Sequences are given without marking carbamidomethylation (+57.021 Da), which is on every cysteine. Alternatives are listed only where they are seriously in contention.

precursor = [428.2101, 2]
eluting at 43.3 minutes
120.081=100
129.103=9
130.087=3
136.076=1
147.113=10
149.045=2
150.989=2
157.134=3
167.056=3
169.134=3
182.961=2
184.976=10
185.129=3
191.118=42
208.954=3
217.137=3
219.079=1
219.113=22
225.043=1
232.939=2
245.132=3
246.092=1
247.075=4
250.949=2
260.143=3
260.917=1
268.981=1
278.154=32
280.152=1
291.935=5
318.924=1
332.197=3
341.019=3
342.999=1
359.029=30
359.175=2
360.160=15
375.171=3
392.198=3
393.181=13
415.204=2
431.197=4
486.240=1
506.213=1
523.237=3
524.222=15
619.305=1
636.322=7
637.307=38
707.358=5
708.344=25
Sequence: FALMN(deam)MK (confident, 99%)
Formula: C38H62N8O10S2; Monoisotopic mass: 854.4030 Da; Intensity explained: 78%; Observed mass: 854.406 Da; Order taken from the database: none
Ion assignments:
| m/z | ion |
|---|---|
| 120.081 | imm. F |
| 191.118 | a2 |
| 637.307 | y5 |
| 278.154 | y2 |
| 708.344 | y6 |
| 219.113 | b2 |
| 360.160 | int(LMN(deam)) |
| 524.222 | y4 |
| 393.181 | y3 |
| 147.113 | y1 |
| 129.103 | y1-H2O |
| 431.197 | int(ALMN(deam)) |
| 247.075 | int(MN(deam)) |
| 130.087 | y1-NH3 |
| 217.137 | int(LM-CO) |
| 332.197 | b3 |
| 260.143 | y2-H2O |
| 245.132 | int(LM) |
| 157.134 | int(AL-CO) |
| 375.171 | y3-H2O |
| 185.129 | int(AL) |
| 506.213 | y4-H2O |
| 219.079 | int(MN(deam)-CO) |

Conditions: The sample was prepared from Homo sapiens. Digestion of the proteins employed trypsin. Fragmentation by HCD.